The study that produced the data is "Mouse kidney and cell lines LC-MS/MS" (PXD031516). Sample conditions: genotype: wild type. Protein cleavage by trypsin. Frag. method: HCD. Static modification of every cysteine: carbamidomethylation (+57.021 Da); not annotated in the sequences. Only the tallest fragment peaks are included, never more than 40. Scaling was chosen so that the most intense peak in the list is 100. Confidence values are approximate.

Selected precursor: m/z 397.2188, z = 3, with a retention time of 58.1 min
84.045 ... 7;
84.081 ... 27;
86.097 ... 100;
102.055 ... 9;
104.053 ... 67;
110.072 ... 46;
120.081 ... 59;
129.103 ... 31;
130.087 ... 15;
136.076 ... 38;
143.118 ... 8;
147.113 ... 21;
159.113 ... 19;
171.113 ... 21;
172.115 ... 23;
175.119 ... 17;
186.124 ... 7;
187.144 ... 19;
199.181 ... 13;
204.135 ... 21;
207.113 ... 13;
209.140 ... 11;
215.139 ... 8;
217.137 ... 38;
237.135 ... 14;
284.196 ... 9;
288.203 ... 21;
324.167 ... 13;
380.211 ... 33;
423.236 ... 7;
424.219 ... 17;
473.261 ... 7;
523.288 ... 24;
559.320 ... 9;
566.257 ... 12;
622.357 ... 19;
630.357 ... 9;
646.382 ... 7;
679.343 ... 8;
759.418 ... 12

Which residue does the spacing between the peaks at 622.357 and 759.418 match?
gap=137.061; residue=histidine (H); residue mass=137.059

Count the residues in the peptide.
11 residues in total.

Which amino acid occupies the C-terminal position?
K (lysine).

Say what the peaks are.
147.113 y1 | 204.135 y2 | 424.219 y4 | 523.288 y5 | 622.357 y6 | 759.418 y7 | 380.211 y7++ | 473.261 y9++ | 129.103 y1-H2O | 130.087 y1-NH3 | 186.124 y2-H2O | 217.137 a2 | 209.140 int VH-CO | 237.135 int VH | 324.167 int SVH | 423.236 int SVHV | 84.081 immonium K-NH3 | 86.097 immonium L/I | 104.053 immonium M | 110.072 immonium H | 136.076 immonium Y

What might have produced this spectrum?
- MLSVHVVGYGK - very strong

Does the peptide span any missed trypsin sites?
None were missed.

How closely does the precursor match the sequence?
By calculation the m/z is 397.2181, which means an error of +1.7 ppm.

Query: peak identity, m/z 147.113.
m/z 147.113: y1, the last residue (K), charge 1+.

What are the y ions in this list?
y1, y2, y4, y5, y6, y7 and y9.